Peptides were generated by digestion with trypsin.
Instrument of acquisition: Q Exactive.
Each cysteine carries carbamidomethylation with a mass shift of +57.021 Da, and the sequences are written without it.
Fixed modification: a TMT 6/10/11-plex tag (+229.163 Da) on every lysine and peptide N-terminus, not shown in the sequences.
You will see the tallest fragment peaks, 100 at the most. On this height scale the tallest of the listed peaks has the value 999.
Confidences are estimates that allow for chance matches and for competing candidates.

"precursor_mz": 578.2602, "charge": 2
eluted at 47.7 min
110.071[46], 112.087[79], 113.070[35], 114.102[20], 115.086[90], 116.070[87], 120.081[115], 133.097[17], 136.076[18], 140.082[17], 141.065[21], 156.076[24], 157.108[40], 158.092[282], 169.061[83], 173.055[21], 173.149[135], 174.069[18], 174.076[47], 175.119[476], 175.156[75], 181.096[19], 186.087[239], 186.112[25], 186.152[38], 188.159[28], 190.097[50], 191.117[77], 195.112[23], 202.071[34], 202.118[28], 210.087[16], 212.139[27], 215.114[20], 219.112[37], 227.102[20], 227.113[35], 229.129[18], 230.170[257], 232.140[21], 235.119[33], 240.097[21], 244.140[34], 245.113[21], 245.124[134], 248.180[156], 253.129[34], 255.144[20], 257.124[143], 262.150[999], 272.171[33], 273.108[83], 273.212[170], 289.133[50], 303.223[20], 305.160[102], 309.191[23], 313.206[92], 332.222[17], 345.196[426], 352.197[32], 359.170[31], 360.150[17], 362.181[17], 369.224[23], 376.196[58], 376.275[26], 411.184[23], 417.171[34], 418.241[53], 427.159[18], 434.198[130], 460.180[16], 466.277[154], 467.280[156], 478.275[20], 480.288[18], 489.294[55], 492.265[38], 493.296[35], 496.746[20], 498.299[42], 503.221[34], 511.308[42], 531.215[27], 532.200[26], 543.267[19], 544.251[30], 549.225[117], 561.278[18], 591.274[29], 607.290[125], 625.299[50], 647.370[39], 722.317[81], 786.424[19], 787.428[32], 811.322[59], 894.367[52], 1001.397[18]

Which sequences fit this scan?
N(+0.98)FDN(+0.98)GDSR (confidence 0.99)

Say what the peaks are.
112.087 = R-NH3 immonium; 120.081 = F immonium; 157.108 = y1-H2O; 158.092 = y1-NH3; 173.055 = internal-N(+0.98)G; 175.119 = y1; 230.170 = intact tag; 244.140 = y2-H2O; 245.124 = y2-NH3; 262.150 = y2; 345.196 = b1; 359.170 = y3-H2O; 360.150 = y3-NH3; 417.171 = y4-NH3; 434.198 = y4; 492.265 = b2; 531.215 = y5-H2O; 532.200 = y5-NH3; 549.225 = y5; 607.290 = b3; 722.317 = b4; 811.322 = y7; 894.367 = b6